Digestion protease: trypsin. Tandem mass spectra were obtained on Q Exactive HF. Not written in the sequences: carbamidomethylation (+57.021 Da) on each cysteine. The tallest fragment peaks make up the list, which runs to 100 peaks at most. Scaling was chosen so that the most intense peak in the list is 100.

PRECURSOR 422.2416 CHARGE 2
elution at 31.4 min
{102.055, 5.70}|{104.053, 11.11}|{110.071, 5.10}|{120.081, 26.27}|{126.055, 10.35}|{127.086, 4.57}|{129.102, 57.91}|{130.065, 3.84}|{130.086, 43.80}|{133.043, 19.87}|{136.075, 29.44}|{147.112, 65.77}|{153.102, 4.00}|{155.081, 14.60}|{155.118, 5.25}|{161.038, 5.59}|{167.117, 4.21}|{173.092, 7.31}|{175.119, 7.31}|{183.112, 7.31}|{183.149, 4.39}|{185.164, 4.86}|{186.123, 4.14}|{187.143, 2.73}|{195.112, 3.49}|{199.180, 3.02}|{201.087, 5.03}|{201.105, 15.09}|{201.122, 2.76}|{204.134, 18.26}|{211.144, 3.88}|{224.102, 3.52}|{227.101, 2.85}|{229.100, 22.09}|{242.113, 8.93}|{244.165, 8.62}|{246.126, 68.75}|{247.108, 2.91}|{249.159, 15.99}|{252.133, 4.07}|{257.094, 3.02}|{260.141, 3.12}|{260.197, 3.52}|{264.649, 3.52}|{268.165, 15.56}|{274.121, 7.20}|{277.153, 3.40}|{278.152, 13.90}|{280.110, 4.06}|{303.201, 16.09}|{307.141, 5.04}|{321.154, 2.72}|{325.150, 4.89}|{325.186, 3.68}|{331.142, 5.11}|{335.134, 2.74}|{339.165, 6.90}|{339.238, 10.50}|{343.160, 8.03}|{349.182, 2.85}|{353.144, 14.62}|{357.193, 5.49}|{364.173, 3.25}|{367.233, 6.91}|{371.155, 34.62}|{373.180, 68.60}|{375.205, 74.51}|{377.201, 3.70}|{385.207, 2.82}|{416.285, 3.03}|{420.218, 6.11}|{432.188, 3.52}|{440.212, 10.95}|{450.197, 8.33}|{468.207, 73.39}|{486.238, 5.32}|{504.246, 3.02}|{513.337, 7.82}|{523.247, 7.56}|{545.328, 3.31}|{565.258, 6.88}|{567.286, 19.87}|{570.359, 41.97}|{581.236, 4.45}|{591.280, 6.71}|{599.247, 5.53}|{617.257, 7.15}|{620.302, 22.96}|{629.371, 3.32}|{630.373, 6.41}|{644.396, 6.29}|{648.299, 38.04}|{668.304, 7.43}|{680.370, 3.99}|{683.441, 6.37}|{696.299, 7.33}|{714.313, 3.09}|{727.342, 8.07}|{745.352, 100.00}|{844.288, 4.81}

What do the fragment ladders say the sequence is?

The neutral mass of the precursor (m/z 422.2416, 2+) is 842.469 Da.

y series, reading in from the C-terminus, initial value water plus a proton (19.018):
y1 147.112: +128.094 = K
y2 204.134: +57.022 = G
y3 303.201: +99.067 = V
y4 416.285: +113.084 = L/I
y5 513.337: +97.052 = P
y6 570.359: +57.022 = G
y7 683.441: +113.082 = L/I
End of the y ladder to MH+: 160.03 = C(+57.02)

b ions in order from the N-terminus, measured from a proton (1.007):
b2 274.121: +273.114 = a mass that would fit C(+57.02) + L/I, or S + W
b3 331.142: +57.021 = G

Spectrum assigned to CLGPLVGK (calc. 842.468 Da). The ladders do not distinguish L from I.

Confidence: 0.99
Marked peaks: 129.102 is y1-18; 130.086 is y1-17; 133.043 is a1; 147.112 is y1; 186.123 is y2-18; 204.134 is y2; 246.126 is a2; 268.165 is int. LGP; 274.121 is b2; 303.201 is y3; 331.142 is b3; 367.233 is int. GPLV; 416.285 is y4; 513.337 is y5; 570.359 is y6; 683.441 is y7